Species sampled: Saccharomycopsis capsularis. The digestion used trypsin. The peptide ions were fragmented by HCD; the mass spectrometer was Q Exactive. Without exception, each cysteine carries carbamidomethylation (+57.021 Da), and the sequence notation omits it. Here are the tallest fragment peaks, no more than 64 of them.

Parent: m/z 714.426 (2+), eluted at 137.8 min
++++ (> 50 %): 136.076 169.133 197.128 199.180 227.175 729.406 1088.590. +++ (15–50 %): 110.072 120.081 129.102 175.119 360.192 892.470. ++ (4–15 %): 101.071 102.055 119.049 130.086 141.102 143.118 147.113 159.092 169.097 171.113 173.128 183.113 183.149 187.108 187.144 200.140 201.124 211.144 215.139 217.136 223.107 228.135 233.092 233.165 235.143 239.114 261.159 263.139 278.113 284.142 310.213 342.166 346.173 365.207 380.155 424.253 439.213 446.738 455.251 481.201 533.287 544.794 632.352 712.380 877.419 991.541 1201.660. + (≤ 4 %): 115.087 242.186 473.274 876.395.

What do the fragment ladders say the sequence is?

The precursor m/z of 714.426 at charge 2+ translates to a neutral mass of 1426.837 Da.

Reading the y ions from the C-terminus, with water plus a proton (19.018) as the start:
y1 175.119: +156.101 = R
y 533.287: +358.168 = a stretch that the mass alone does not identify
y 632.352: +99.065 = V
y 729.406: +97.054 = P
y 892.470: +163.064 = Y
y 991.541: +99.071 = V
y 1088.590: +97.049 = P
Going from the last y ion to the whole peptide (MH+): 339.25 = a stretch that the mass alone does not identify

So far the sequence reads [339.25 Da]PVYPV[358.168 Da]R, with masses in place of the unread parts.

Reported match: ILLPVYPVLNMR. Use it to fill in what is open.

The gap of 339.25 is ILL, calculated 339.252.
The gap of 358.168 is LNM, calculated 358.167.
The peptide's calculated mass is 1426.837 Da.

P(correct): 99%
Identified fragments:
imm. Y 136.076
internal PV-CO 169.133
y1 175.119
internal LP-CO 183.149
internal PV 197.128
a2 199.180
internal LN-CO 200.140
internal LP 211.144
b2 227.175
internal LN 228.135
internal VY-CO 235.143
internal VY 263.139
internal LPV 310.213
internal PVY 360.192
y6^2+ 365.207
internal PVLN 424.253
y7^2+ 446.738
internal LPVY 473.274
y4 533.287
y9^2+ 544.794
y5 632.352
y6-NH3 712.380
y6 729.406
y7 892.470
y8 991.541
y9 1088.590